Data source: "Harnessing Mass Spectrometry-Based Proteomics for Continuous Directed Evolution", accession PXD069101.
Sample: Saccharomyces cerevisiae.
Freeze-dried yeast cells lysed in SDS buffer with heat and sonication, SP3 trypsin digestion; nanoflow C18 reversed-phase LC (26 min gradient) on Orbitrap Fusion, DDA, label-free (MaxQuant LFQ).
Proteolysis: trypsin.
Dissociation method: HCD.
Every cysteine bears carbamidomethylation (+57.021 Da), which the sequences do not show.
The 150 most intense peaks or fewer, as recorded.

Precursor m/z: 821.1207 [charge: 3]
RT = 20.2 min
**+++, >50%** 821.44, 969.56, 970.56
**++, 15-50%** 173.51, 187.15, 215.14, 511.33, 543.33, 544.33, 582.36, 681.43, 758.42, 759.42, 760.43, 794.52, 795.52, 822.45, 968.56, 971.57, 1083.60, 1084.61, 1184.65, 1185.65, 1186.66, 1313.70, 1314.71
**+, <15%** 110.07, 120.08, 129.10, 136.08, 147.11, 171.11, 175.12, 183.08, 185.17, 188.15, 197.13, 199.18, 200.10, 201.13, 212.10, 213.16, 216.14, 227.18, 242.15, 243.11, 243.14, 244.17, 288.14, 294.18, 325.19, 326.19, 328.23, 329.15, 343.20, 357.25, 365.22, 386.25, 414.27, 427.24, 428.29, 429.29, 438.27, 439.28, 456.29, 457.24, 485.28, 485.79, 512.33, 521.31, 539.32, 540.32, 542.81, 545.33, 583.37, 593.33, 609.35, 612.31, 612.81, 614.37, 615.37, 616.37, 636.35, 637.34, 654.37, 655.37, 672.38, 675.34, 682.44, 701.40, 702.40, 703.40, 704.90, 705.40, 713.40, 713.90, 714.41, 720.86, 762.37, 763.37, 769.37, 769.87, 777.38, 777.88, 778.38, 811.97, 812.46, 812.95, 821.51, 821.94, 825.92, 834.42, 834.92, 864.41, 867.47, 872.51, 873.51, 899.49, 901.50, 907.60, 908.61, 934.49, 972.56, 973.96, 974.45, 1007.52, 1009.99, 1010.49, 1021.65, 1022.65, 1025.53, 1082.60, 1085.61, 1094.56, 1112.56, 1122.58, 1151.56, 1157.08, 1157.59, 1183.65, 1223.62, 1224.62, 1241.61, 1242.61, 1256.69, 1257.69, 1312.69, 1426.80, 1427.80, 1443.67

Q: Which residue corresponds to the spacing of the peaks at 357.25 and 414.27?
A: Gap of 57.02 observed, consistent with residue mass 57.02 for glycine (G).

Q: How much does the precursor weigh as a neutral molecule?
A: With 1.00728 as the proton mass, (m/z − 1.00728) × 3 = 2460.340 Da.

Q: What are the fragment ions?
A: 110.07 imm. H, 129.10 y1-H2O, 147.11 y1, 187.15 a2, 188.15 a2 M+1, 197.13 b2-H2O, 215.14 b2, 216.14 b2 M+1, 325.19 int. VAPG, 329.15 int. EAQ, 357.25 y3, 365.22 int. PGPI, 414.27 y4, 511.33 y5, 512.33 y5 M+1, 582.36 y6, 583.37 y6 M+1, 612.31 b12-H2O++, 612.81 b12-H2O++ M+1, 681.43 y7, 682.44 y7 M+1, 720.86 b14++, 769.37 b15-NH3++, 769.87 b15-NH3++ M+1, 777.88 b15++, 778.38 b15++ M+1, 794.52 y8, 795.52 y8 M+1, 834.42 b16++, 834.92 b16++ M+1, 867.47 b8, 907.60 y9, 908.61 y9 M+1, 1007.52 b10-H2O, 1021.65 y10, 1022.65 y10 M+1, 1025.53 b10, 1094.56 b11-H2O, 1112.56 b11, 1241.61 b12, 1242.61 b12 M+1

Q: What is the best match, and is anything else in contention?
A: LTELTHATSASEAQNILVAPGPIK
Reliability: firm

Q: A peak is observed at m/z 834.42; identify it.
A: The peak at m/z 834.42 belongs to b16++, i.e. the first 16 residues (LTELTHATSASEAQNI), charge 2+.